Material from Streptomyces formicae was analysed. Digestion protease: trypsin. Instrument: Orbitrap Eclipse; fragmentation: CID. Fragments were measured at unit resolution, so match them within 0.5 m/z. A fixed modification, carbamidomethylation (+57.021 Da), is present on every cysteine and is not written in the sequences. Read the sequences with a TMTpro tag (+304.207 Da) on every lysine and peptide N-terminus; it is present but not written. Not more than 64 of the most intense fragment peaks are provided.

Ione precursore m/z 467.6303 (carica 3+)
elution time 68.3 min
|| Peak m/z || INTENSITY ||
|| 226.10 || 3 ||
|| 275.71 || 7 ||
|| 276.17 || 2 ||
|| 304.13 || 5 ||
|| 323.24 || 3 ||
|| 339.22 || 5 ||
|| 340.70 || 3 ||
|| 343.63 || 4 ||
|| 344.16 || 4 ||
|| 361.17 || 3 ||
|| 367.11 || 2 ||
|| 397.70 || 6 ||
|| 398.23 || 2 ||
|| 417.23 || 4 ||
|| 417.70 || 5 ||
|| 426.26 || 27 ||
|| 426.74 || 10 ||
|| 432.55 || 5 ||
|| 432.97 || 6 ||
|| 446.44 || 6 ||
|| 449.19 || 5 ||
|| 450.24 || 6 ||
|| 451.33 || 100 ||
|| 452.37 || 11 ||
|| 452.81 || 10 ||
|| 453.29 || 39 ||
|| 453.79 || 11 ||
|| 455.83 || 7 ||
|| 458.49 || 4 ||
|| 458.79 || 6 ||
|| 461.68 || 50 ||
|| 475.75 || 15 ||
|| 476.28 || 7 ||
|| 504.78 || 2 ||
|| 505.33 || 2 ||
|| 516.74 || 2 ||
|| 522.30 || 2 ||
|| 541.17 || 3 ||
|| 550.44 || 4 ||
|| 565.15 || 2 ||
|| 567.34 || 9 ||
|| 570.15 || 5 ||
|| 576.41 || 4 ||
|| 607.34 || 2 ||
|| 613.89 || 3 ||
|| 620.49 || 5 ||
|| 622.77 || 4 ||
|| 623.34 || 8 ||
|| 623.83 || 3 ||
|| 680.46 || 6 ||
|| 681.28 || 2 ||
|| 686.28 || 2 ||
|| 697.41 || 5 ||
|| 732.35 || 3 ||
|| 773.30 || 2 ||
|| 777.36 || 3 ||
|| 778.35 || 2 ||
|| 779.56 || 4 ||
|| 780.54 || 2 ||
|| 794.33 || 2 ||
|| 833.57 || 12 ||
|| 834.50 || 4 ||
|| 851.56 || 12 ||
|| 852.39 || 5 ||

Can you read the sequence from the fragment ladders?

The neutral mass calculated from the precursor m/z 467.6303 and charge 3+ is 1399.869 Da.

y series | from C-terminus | start H2O + H+ (19.018):
y1 451.33: +432.31 = K(+304.21)
y2 550.44: +99.11 = V
y3 607.34: +56.90 = G
Whole peptide (MH+) minus the last y ion: 793.54 = a gap consistent with G + K(+304.21), after taking off the terminal +304.21

Here is the b series, read from the N-terminus and starting from a proton (1.007):
b2 567.34: +566.33 = a gap consistent with D + F, or D + M(+15.99), or M + M, or V + Y, after taking off the terminal +304.21
b3 680.46: +113.12 = L/I
b5 851.56: +171.10 = a gap consistent with G + N
Gap from the last b ion to MH+ - H2O: 531.31 = a gap consistent with K(+304.21) + V

Given the precursor mass, the b ion at 680.46 and the y ion at 607.34 break bonds that are 114.08 apart: N

Result: [566.33 Da]LNGVK, incomplete where a mass is shown. Leu and Ile weigh the same, so both are written L.

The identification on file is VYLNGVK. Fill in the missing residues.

566.33 Da is (tmtpro)-VY, whose residues add up to 566.339.
Its calculated mass is 1399.868 Da, and the precursor gives 1399.869.

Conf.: high, 99%
Fragment annotation:
- b5++, 426.26
- y1, 451.33
- y1 13C, 452.37
- precursor-H2O+++, 461.68
- b6++, 475.75
- y2, 550.44
- b2, 567.34
- y3, 607.34
- b3, 680.46
- b3 13C, 681.28
- b5-H2O, 833.57
- b5, 851.56
- b5 13C, 852.39